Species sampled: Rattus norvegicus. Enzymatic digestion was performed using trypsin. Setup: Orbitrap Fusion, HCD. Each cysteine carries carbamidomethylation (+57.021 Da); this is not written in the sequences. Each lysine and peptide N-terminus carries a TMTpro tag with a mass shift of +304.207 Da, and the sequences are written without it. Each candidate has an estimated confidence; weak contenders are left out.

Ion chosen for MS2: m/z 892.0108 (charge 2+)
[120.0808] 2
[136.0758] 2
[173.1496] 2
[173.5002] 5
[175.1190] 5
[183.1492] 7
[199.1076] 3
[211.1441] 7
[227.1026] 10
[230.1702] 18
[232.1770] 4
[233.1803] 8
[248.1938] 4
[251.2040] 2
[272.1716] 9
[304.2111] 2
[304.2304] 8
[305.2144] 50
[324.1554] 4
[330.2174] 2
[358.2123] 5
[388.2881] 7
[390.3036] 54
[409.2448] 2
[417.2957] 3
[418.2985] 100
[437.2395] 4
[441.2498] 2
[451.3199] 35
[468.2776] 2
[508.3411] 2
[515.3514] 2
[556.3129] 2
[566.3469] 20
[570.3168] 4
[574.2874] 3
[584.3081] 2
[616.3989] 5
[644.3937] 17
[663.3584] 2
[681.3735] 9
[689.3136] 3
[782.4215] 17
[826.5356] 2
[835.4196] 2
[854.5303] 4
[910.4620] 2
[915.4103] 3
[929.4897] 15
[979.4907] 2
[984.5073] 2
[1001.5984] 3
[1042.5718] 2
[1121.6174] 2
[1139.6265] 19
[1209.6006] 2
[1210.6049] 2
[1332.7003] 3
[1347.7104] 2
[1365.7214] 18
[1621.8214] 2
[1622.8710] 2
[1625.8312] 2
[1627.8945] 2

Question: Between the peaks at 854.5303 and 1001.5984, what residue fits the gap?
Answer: The distance between the peaks is 147.0681, which fits the residue mass of phenylalanine (F), 147.0684.

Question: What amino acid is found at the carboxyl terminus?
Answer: Lysine, written K.

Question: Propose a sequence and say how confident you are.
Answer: LPEPLFTDDK
P(correct): 99%

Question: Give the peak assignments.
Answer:
120.08 → imm F
183.15 → internal-PL-28
199.11 → internal-PE-28
211.14 → internal-PL
227.10 → internal-PE
305.21 → cleaved tag
324.16 → internal-PEP
358.21 → internal-PLF
390.30 → a1
418.30 → b1
437.24 → internal-PEPL
451.32 → y1
515.35 → b2
566.35 → y2
570.32 → y7(2+)
574.29 → internal-PLFTD
584.31 → internal-PEPLF
616.40 → a3
644.39 → b3
663.36 → y3-18
681.37 → y3
689.31 → internal-PLFTDD
782.42 → y4
826.54 → a5
854.53 → b5
929.49 → y5
1001.60 → b6
1042.57 → y6
1121.62 → y7-18
1139.63 → y7
1332.70 → b9
1347.71 → y9-18
1365.72 → y9

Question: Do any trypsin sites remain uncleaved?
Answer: No.

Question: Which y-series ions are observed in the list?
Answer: y1, y2, y3, y4, y5, y6, y7 and y9.

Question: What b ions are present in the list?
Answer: b1, b2, b3, b5, b6 and b9.

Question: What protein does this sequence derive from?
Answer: Rho GTPase activating protein 23 (Arhgap23, F1M2D4), residues 1015 to 1024.